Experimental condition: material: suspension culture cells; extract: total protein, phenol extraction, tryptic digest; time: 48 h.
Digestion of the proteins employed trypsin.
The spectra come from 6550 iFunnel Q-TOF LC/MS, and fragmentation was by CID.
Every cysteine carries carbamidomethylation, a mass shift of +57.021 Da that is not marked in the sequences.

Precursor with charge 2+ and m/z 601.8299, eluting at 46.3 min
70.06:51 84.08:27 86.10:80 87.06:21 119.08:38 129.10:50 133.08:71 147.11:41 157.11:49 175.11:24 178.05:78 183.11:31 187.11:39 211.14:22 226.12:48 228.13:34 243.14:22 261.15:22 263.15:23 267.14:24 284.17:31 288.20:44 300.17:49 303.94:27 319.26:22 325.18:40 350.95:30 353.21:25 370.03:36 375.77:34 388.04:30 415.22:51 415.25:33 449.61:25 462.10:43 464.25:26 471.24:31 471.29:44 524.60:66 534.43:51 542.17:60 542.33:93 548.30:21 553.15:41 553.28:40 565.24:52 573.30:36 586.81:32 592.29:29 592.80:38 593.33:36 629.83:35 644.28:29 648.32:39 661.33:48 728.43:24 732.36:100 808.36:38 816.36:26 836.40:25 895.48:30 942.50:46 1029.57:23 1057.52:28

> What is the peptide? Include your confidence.
  RFELDAPLNK | 99%

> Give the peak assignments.
732.36 [b6]; 542.33 [y5]; 86.10 [imm. L/I]; 70.06 [imm. P]; 415.22 [b7++]; 129.10 [y1-H2O]; 661.33 [b5]; 942.50 [b8]; 471.29 [y4]; 147.11 [y1]; 593.33 [precursor-NH3++]; 84.08 [imm. K-NH3]; 243.14 [y2-H2O]; 87.06 [imm. N]

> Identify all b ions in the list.
b5, b6, b7 and b8.